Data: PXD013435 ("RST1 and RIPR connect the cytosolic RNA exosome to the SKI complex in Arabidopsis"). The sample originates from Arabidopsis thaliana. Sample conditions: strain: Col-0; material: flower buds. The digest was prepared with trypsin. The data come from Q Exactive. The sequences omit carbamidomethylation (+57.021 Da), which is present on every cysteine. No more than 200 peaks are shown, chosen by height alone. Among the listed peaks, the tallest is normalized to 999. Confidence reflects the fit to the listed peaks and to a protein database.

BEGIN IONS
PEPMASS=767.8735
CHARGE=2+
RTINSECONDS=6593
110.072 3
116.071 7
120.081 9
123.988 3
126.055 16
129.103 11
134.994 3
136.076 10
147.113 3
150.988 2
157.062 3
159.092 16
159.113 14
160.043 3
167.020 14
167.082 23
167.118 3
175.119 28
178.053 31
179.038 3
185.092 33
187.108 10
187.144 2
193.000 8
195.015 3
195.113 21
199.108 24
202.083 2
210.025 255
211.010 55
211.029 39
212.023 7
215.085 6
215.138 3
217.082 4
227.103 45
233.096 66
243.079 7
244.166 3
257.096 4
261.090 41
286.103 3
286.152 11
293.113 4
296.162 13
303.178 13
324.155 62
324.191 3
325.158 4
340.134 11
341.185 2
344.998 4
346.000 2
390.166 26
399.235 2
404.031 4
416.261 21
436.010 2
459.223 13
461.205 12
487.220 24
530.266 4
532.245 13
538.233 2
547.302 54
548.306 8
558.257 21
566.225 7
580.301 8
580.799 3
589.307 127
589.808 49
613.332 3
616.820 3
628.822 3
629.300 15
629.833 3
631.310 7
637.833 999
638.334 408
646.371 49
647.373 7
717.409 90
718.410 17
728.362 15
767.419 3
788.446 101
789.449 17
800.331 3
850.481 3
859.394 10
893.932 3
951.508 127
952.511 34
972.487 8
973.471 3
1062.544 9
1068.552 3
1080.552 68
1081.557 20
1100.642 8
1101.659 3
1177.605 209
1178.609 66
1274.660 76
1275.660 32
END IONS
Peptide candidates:
1. EMPPEYAAVMIQR | 99%
Formula: C67H107N17O20S2 | Calculated monoisotopic mass: 1533.7320 Da | Share of listed intensity explained: 80% | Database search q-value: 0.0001 | Residues whose order the peaks leave open: E1-M2
Fragment ions: [(175.12, "y1"), (303.18, "y2"), (416.26, "y3"), (547.30, "y4"), (646.37, "y5"), (717.41, "y6"), (788.45, "y7"), (951.51, "y8"), (1080.55, "y9"), (1177.61, "y10"), (589.31, "y10^2"), (1274.66, "y11"), (637.83, "y11^2"), (261.09, "b2"), (286.15, "y2-17"), (399.24, "y3-17"), (1062.54, "y9-18"), (580.30, "y10-18^2"), (628.82, "y11-18^2"), (243.08, "b2-18"), (340.13, "b3-18"), (566.23, "b5-18"), (800.33, "b7-18"), (233.10, "a2"), (167.12, "internal PP-28"), (195.11, "internal PP"), (199.11, "internal PE-28"), (227.10, "internal PE"), (293.11, "internal EY"), (324.16, "internal PPE"), (390.17, "internal PEY"), (461.21, "internal PEYA"), (487.22, "internal PPEY"), (558.26, "internal PPEYA"), (631.31, "internal PEYAAV"), (136.08, "imm. Y"), (325.16, "internal PPE 13C"), (548.31, "y4 13C"), (580.80, "y10-18^2 13C"), (589.81, "y10^2 13C"), (638.33, "y11^2 13C"), (647.37, "y5 13C"), (718.41, "y6 13C"), (789.45, "y7 13C"), (952.51, "y8 13C"), (1081.56, "y9 13C"), (1178.61, "y10 13C"), (1275.66, "y11 13C")]